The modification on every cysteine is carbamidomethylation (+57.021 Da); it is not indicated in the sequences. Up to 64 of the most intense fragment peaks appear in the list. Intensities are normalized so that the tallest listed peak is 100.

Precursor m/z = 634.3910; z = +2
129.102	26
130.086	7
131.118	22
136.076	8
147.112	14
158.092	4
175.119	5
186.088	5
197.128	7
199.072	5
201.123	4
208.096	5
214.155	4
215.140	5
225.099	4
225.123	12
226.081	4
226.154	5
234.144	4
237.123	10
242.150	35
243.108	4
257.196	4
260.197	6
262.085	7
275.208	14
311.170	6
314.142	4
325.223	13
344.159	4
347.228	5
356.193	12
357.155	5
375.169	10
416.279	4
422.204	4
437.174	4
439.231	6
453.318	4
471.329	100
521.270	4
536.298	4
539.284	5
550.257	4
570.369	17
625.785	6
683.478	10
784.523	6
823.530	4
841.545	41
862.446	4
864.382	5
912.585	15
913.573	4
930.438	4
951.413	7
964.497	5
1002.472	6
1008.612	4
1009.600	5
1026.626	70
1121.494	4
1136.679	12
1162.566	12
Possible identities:
#1 LQNAGTLVPVKK (99%)
Modifications: none
Molecular formula: C57H102N16O16
Theoretical neutral mass: 1266.7660 Da
Intensity explained: 66%
Cleavages seen: 8 of 11
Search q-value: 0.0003
Order taken from the database: L1-Q2, L7-V8, P9-V10
Fragment ions:
y1-H2O: 129.102
y1-NH3: 130.086
y1: 147.112
int NA-CO: 158.092
int NA: 186.088
int VP: 197.128
a2: 214.155
int TL: 215.140
b2-NH3: 225.123
b2: 242.150
int QN: 243.108
y2-H2O: 257.196
y2: 275.208
int PVK: 325.223
int NAGT: 344.159
b3: 356.193
y4-H2O: 453.318
y4: 471.329
y6: 683.478
y7: 784.523
y8-H2O: 823.530
y8: 841.545
y9: 912.585
y10-H2O: 1008.612
y10-NH3: 1009.600
y10: 1026.626
y11-H2O: 1136.679

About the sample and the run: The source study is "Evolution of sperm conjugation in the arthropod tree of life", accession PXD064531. Sample details: organism: Cuerna striata; material: spermatostyles (pooled from several males); extract: SDS-PAGE gel slice, in-gel tryptic digest; fraction: gel slice 2. Digest: trypsin. The peptides were measured on Orbitrap Fusion Lumos.